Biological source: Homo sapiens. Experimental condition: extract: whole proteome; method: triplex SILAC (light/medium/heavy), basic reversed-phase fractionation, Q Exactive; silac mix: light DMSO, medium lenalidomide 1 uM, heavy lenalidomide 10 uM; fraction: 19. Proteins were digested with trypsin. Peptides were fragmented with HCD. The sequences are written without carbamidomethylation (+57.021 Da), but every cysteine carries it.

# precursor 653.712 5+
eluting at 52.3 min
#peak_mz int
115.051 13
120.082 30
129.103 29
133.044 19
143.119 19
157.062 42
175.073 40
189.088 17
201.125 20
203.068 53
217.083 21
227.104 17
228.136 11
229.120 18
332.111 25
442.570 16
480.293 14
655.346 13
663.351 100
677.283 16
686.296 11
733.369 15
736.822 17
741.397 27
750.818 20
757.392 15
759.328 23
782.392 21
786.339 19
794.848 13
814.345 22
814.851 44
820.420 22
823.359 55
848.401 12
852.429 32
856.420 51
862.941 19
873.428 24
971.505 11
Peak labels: {"Imm-F": 120.082, "y1-18": 129.103, "Imm-C(cam)": 133.044, "a2": 175.073, "b2": 203.068, "int DSE": 332.111, "y10^3+": 442.570, "y10^2+": 663.351, "y18^3+": 733.369, "y12^2+": 757.392, "y19^3+": 782.392, "y14^2+": 862.941, "y21^3+": 873.428, "y7": 971.505}
Matches:
  SDSEDICLFTKDEPNSTPEKTEQFYRK - 90%
PTMs: only the fixed ones
Share of listed intensity explained: 41%
Bond coverage: 8 of 26
Source protein: Ribosomal L1 domain-containing protein 1 (RSL1D1, O76021)
Residues: 90-116
Residues the ladder does not order: S1-D2, S3-I6, C7-L8, T10-E13, P14-N15, S16-T17, P18-K20, T21-K27